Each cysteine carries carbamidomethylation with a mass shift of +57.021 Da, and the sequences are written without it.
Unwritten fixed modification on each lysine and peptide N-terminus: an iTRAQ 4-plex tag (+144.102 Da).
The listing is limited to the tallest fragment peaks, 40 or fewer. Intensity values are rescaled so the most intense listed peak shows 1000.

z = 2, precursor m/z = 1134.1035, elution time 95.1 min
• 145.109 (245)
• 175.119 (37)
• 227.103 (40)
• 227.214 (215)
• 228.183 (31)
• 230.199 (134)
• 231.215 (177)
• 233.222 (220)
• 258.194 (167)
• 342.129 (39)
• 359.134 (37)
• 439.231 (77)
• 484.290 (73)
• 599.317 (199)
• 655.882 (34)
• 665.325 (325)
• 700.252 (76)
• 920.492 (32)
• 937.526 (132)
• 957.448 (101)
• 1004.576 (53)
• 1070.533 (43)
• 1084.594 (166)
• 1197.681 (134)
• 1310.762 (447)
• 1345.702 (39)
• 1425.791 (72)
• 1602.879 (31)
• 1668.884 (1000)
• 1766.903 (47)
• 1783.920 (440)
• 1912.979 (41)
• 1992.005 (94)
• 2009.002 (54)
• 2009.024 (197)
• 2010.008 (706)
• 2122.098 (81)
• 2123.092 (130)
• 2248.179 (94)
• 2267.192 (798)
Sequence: LPEN(+0.98)GWDLLFKPEYTR (almost certain, 99%)
PTMs: deamidation on N4 | Formula: C101[13C]6H159N23[15N]2O29 | Calculated monoisotopic mass: 2266.1878 Da | Error: +2.1 ppm | Share of listed intensity explained: 79% | Observed mass: 2266.192 Da
Peak identities: 1668.884 y12, 2267.192 precursor, 2010.008 y15, 1310.762 y9, 1783.920 y13, 665.325 y5, 145.109 cleaved tag, 599.317 b4, 258.194 b1, 1084.594 y7, 230.199 a1, 1197.681 y8, 937.526 y6, 957.448 b7, 439.231 y3, 484.290 b3, 1425.791 y10, 1766.903 y13-NH3, 1070.533 b8, 227.103 PE internal, 342.129 PEN(+0.98) internal, 175.119 y1, 359.134 N(+0.98)GW internal, 655.882 y9^2+, 920.492 y6-NH3, 1602.879 b11

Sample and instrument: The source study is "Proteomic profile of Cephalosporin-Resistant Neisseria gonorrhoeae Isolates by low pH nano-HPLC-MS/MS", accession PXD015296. Derived from Neisseria gonorrhoeae. Recorded for this sample: material: cells; medium: GC agar; time: 20 h growth; extract: whole-cell lysate, tryptic peptides; itraq channels: reference strain ATCC 49226 (114) and three cephalosporin-resistant clinical isolates (115, 116, 117). Enzyme: trypsin. The measurements were made on Q Exactive.